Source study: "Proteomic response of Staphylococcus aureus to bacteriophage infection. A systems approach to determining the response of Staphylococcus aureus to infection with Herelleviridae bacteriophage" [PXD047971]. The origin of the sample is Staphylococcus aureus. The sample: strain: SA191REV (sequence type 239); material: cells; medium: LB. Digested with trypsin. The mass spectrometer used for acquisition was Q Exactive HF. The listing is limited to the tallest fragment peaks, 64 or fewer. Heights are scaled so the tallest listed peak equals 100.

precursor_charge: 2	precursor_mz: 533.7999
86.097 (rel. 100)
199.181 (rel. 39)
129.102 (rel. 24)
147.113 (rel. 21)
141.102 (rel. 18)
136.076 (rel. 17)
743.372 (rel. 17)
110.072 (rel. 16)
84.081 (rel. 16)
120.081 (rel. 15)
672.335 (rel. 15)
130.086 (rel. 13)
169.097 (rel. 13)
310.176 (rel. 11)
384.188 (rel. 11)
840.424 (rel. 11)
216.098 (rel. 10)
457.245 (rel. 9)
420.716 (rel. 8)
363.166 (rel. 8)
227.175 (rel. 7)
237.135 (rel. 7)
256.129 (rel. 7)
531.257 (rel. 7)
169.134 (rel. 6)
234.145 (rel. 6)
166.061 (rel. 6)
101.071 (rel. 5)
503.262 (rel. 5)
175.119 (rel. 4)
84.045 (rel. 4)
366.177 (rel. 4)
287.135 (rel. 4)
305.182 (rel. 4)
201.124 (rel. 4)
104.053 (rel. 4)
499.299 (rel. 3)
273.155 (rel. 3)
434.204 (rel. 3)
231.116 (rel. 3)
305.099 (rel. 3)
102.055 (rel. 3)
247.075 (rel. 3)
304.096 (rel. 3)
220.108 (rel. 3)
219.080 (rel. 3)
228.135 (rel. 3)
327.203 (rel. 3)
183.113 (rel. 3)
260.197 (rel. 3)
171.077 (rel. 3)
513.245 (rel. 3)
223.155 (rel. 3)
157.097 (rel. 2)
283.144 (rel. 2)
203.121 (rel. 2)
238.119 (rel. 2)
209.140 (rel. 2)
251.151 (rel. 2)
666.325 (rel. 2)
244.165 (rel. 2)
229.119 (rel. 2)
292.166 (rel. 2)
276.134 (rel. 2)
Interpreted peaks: immonium Q-NH3 = 84.045; immonium K-NH3 = 84.081; immonium L/I = 86.097; immonium Q = 101.071; immonium F = 120.081; y1-H2O = 129.102; y1-NH3 = 130.086; immonium Y = 136.076; int(PA-CO) = 141.102; y1 = 147.113; int(PA) = 169.097; a2 = 199.181; int(SQ) = 216.098; b2 = 227.175; int(PAS-H2O) = 238.119; int(PAS) = 256.129; int(QF) = 276.134; int(ASQ) = 287.135; y2-H2O = 292.166; y2 = 310.176; int(SQF) = 363.166; int(PASQ) = 384.188; y7++ = 420.716; int(ASQF) = 434.204; y3 = 457.245; int(PASQF) = 531.257; y5 = 672.335; y6 = 743.372; y7 = 840.424
Best candidate: ILPASQFYK
Probability: 99%
Molecular formula: C52H79N11O13 | Theoretical neutral mass: 1065.5859 Da | Error: -0.6 ppm | Explained intensity: 76% | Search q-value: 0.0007 | Protein match: Peptide methionine sulfoxide reductase MsrA 1 (msrA1, P0A081) | Protein positions: 131-139 | Species: Staphylococcus aureus | Precursor neutral mass: 1065.585 Da | Residues the ladder does not order: S5-Q6